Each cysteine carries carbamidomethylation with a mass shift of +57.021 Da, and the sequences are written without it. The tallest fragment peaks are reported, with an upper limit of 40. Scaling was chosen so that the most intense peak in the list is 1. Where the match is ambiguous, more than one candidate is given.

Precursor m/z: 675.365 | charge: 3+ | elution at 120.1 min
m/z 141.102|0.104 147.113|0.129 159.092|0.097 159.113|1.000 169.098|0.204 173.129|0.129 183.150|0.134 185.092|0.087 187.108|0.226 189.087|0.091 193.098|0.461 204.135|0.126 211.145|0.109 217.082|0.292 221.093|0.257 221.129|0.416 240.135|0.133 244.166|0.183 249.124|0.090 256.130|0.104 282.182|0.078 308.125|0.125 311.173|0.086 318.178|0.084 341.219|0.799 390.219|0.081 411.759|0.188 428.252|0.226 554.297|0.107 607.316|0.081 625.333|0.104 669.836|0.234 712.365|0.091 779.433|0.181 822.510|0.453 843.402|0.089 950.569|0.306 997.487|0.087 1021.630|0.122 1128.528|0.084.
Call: GYSPAAATAAAAAGAPALLSPPK
Match probability: 90%
PTMs: none | Chemical formula: C91H146N24O28 | Explained intensity: 50% | Cleavages seen: 8 of 22 | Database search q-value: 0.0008 | Protein: AT-rich interactive domain-containing protein 3B (ARID3B, Q8IVW6) | Organism: Homo sapiens | Residues whose order the peaks leave open: G1-Y2, P4-A13, G14-A15, P16-L19
Peak assignments:
  341.219 y3
  193.098 a2
  822.510 y8
  950.569 y10
  221.093 b2
  428.252 y4
  169.098 internal PA
  411.759 y8++
  244.166 y2
  240.135 internal PAA
  147.113 y1
  308.125 b3
  256.130 internal SPA
  141.102 internal PA-CO
  843.402 b10-H2O
  185.092 internal SP
  311.173 internal PAAA
  282.182 internal PAL

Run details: Digested with trypsin. Instrument used: Q Exactive HF. Fragmentation used: HCD.